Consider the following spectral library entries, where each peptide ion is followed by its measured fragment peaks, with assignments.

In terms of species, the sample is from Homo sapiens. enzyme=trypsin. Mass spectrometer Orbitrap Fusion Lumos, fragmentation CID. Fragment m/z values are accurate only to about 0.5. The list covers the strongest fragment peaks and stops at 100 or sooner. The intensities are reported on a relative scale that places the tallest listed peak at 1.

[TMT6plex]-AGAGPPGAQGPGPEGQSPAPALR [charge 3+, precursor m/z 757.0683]
BEGIN PEAKS
1. 288.3 0.05 y2
2. 369.3 0.06
3. 381.2 0.03
4. 405.0 0.10 b8(2+)
5. 429.3 0.08 b3
6. 438.3 0.06
7. 439.2 0.03
8. 456.4 0.39 y4
9. 457.3 0.10 y4 13C
10. 460.1 0.04
11. 469.0 0.07
12. 486.3 0.23 b4
13. 487.4 0.05 b4 13C
14. 488.6 0.05
15. 497.6 0.51 b10(2+)
16. 553.0 0.04
17. 562.1 0.20 y11(2+)
18. 565.6 0.33 b12-H2O(2+)
19. 566.4 0.10
20. 567.4 0.04
21. 583.5 0.04 b5
22. 623.4 0.10
23. 624.5 0.49 y6
24. 625.5 0.18 y6 13C
25. 629.7 0.05
26. 630.5 0.10
27. 639.3 1.00 y13(2+)
28. 650.2 0.04
29. 658.7 0.09
30. 667.4 0.34 y14(2+)
31. 668.0 0.67
32. 678.7 0.11
33. 687.7 0.12 b14(2+)
34. 693.3 0.03
35. 703.8 0.04
36. 704.9 0.03
37. 708.5 0.10
38. 711.5 0.45 y7
39. 712.5 0.24 y7 13C
40. 713.4 0.03
41. 715.9 0.03
42. 716.5 0.03
43. 721.4 0.05
44. 722.5 0.04
45. 723.4 0.03
46. 724.6 0.06
47. 725.5 0.14
48. 727.3 0.08
49. 731.7 0.24 y15(2+)
50. 733.7 0.03
51. 734.5 0.03
52. 737.5 0.07 b7
53. 738.4 0.06
54. 739.5 0.06
55. 740.7 0.05
56. 745.7 0.16
57. 748.4 0.05
58. 771.3 0.07
59. 780.4 0.16 b16(2+)
60. 805.9 0.07
61. 808.5 0.24 b8
62. 809.5 0.15 b8 13C
63. 814.4 0.04 b17-H2O(2+)
64. 815.1 0.13
65. 823.9 0.70 b17(2+)
66. 839.5 0.03 y8
67. 840.5 0.04
68. 844.2 0.03 y18(2+)
69. 847.6 0.04
70. 872.7 0.03
71. 878.5 0.04 y9-H2O
72. 879.5 0.04
73. 893.1 0.06
74. 896.6 0.18 y9
75. 897.6 0.11 y9 13C
76. 898.9 0.15
77. 908.0 0.31
78. 921.5 0.04
79. 936.6 0.59 b9
80. 937.6 0.43 b9 13C
81. 938.4 0.04
82. 982.8 0.03
83. 992.1 0.08
84. 993.6 0.54 b10
85. 994.6 0.36 b10 13C
86. 995.6 0.03
87. 1039.7 0.06
88. 1048.6 0.11
89. 1122.7 0.15 y11
90. 1123.7 0.14
91. 1124.6 0.03
92. 1147.7 0.11 b12
93. 1148.7 0.10
94. 1276.8 0.09 y13
95. 1277.8 0.11
96. 1333.8 0.05 y14
97. 1334.7 0.08
98. 1374.8 0.03
99. 1559.9 0.04
100. 1646.8 0.03
END PEAKS
Assignment confidence: 0.99

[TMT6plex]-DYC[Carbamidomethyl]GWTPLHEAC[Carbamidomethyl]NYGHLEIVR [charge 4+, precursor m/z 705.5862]
BEGIN PEAKS
1. 376.3 0.07
2. 383.8 0.07
3. 387.2 0.05 y3
4. 412.2 0.04
5. 442.3 0.09
6. 448.3 0.07
7. 473.4 0.16
8. 483.5 0.06
9. 506.8 0.10
10. 516.3 0.21 y4
11. 533.4 0.35 y13(3+)
12. 551.0 0.06
13. 574.4 0.07
14. 597.4 0.14
15. 603.4 0.61 y15(3+)
16. 604.5 0.06
17. 605.9 0.04
18. 617.4 0.14
19. 618.6 0.08
20. 620.8 0.05
21. 629.4 0.27 y5
22. 630.6 0.12 y5 13C
23. 631.3 0.07
24. 636.4 0.06
25. 637.2 0.15
26. 638.2 0.07
27. 641.5 0.05
28. 643.1 0.04
29. 655.9 0.07
30. 661.4 0.05
31. 662.7 0.09
32. 666.5 0.15 y11(2+)
33. 667.3 0.05
34. 668.3 0.05 b3
35. 669.0 0.25
36. 670.1 0.16
37. 671.9 0.08
38. 673.6 0.12
39. 678.8 0.08
40. 680.9 0.09
41. 683.1 0.10
42. 684.4 0.12
43. 685.3 0.05
44. 687.4 0.13
45. 688.8 0.18
46. 689.8 0.07
47. 690.7 0.09
48. 694.0 0.14
49. 694.8 0.21
50. 696.3 0.16
51. 696.9 0.22
52. 722.0 0.17 y12-H2O(2+)
53. 725.3 0.26 b4
54. 731.1 0.35 y12(2+)
55. 744.9 0.08 b10(2+)
56. 753.4 0.05
57. 766.4 0.07 y6
58. 767.5 0.05
59. 768.7 0.08
60. 772.6 0.06
61. 780.5 0.08 b11(2+)
62. 782.1 0.04
63. 790.7 0.06
64. 792.3 0.07
65. 793.4 0.09
66. 794.5 0.06
67. 796.3 0.04
68. 799.6 0.32 y13(2+)
69. 805.5 0.06 y7-H2O
70. 811.9 0.21
71. 815.5 0.05
72. 823.6 0.19 y7
73. 824.5 0.08 y7 13C
74. 825.5 0.05
75. 841.8 0.04
76. 849.6 0.11
77. 855.8 0.09 y14(2+)
78. 860.1 0.05
79. 861.0 0.06
80. 865.4 0.04
81. 883.4 0.12
82. 891.6 0.05
83. 895.8 0.13
84. 904.7 1.00 y15(2+)
85. 911.5 0.15 b5
86. 917.6 0.14 b13(2+)
87. 929.4 0.04
88. 935.0 0.05
89. 937.3 0.09
90. 938.5 0.05
91. 955.3 0.16 y16(2+)
92. 971.1 0.04
93. 979.7 0.05
94. 994.6 0.09
95. 999.3 0.05
96. 1012.5 0.34 b6
97. 1013.5 0.09 b6 13C
98. 1027.6 0.20 b15(2+)
99. 1222.6 0.09 b8
100. 1223.6 0.06 b8 13C
END PEAKS
Assignment confidence: 0.99

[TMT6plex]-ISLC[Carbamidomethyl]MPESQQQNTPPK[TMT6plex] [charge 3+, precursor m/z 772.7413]
BEGIN PEAKS
1. 285.7 0.10 y3(2+)
2. 327.4 0.02
3. 343.3 0.01 b1
4. 376.3 0.07 y1
5. 384.4 0.02
6. 430.3 0.01 b2
7. 439.6 0.02
8. 442.3 0.01
9. 447.4 0.01
10. 448.4 0.03
11. 457.3 0.01
12. 472.3 0.01
13. 473.4 0.10 y2
14. 504.0 0.02
15. 512.4 0.04
16. 521.4 0.01
17. 543.4 0.02 b3
18. 552.4 0.01
19. 560.2 0.01
20. 569.5 0.04
21. 570.4 0.69 y3
22. 571.4 0.03 y3 13C
23. 576.5 0.02 y8-H2O(2+)
24. 577.3 0.02
25. 620.0 0.03 y9-H2O(2+)
26. 628.8 0.03 y9(2+)
27. 647.5 0.04
28. 653.5 0.03 y4-H2O
29. 671.5 0.07 y4
30. 673.5 0.14
31. 692.4 0.01
32. 693.5 0.03
33. 698.4 0.03
34. 699.3 0.01
35. 702.5 0.05 b10(2+)
36. 703.6 0.03
37. 732.9 0.04 y11-H2O(2+)
38. 733.5 0.02
39. 741.0 0.01
40. 742.1 0.08 y11(2+)
41. 746.5 0.01
42. 750.5 0.01
43. 751.4 0.05
44. 752.4 0.04
45. 754.9 0.02
46. 755.7 0.01
47. 756.4 0.01
48. 757.7 0.04
49. 761.1 0.17
50. 763.9 0.02
51. 764.5 0.02
52. 785.5 0.07 y5
53. 812.5 0.02
54. 814.8 0.01
55. 821.4 0.03
56. 823.5 0.06 b12(2+)
57. 830.6 0.02
58. 833.6 0.01
59. 834.5 0.25 b5
60. 835.5 0.02 b5 13C
61. 843.0 0.03
62. 851.2 0.01
63. 852.1 0.01
64. 856.1 0.08
65. 864.9 0.11 b13-H2O(2+)
66. 865.6 0.03
67. 874.1 1.00 b13(2+)
68. 895.5 0.03 y6-H2O
69. 896.6 0.02
70. 913.5 0.05
71. 968.5 0.04
72. 1060.6 0.08 b7
73. 1061.6 0.01 b7 13C
74. 1097.5 0.02
75. 1147.7 0.03 b8
76. 1169.7 0.02 y8
77. 1187.8 0.01
78. 1198.5 0.01
79. 1212.5 0.03
80. 1275.7 0.08 b9
81. 1283.6 0.03
82. 1403.8 0.05 b10
83. 1404.7 0.01 b10 13C
84. 1531.8 0.03 b11
85. 1645.9 0.03 b12
86. 1746.9 0.06 b13
87. 1747.9 0.01 b13 13C
END PEAKS
Assignment confidence: 0.99

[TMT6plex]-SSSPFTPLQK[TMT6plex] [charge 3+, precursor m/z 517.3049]
BEGIN PEAKS
1. 183.2 0.02
2. 211.2 0.02
3. 338.6 0.01
4. 339.3 0.10
5. 340.2 0.03
6. 349.2 0.04
7. 358.0 1.00 y4(2+)
8. 358.8 0.04
9. 368.5 0.02
10. 375.3 0.01
11. 376.3 0.13 y1
12. 377.3 0.05
13. 395.6 0.06
14. 396.3 0.02
15. 404.8 0.03
16. 408.6 0.12 y5(2+)
17. 409.9 0.03
18. 419.0 0.18 b6(2+)
19. 419.8 0.02
20. 431.4 0.01
21. 446.0 0.01
22. 452.3 0.03
23. 456.9 0.02
24. 458.5 0.17 b7-H2O(2+)
25. 459.4 0.02
26. 460.6 0.01
27. 467.6 0.18 b7(2+)
28. 468.5 0.01
29. 473.4 0.01
30. 482.8 0.01
31. 484.7 0.01
32. 486.6 0.01
33. 487.4 0.01
34. 488.3 0.01
35. 489.3 0.01
36. 491.3 0.01
37. 492.6 0.01
38. 493.7 0.01
39. 496.5 0.03
40. 499.7 0.01
41. 501.9 0.05
42. 502.9 0.03
43. 503.6 0.03
44. 504.4 0.20 y2
45. 505.5 0.13
46. 506.3 0.03
47. 508.8 0.06
48. 510.3 0.03
49. 511.7 0.56 parent-H2O(3+)
50. 512.6 0.01
51. 524.1 0.02
52. 532.1 0.02
53. 533.3 0.01
54. 560.7 0.02
55. 579.5 0.03
56. 588.2 0.08 b4 or b9(2+)
57. 589.0 0.01
58. 617.5 0.04
59. 618.5 0.03
60. 623.9 0.01
61. 637.4 0.02
62. 647.4 0.01
63. 648.4 0.01
64. 661.6 0.01
65. 677.5 0.01
66. 697.2 0.02
67. 714.6 0.06 y4
68. 715.5 0.08
69. 735.4 0.05 b5
70. 736.4 0.06
71. 760.5 0.02
72. 761.5 0.03
73. 762.4 0.01
74. 819.6 0.01
75. 836.5 0.25 b6
76. 837.5 0.31
77. 838.6 0.03
END PEAKS
Assignment confidence: 0.99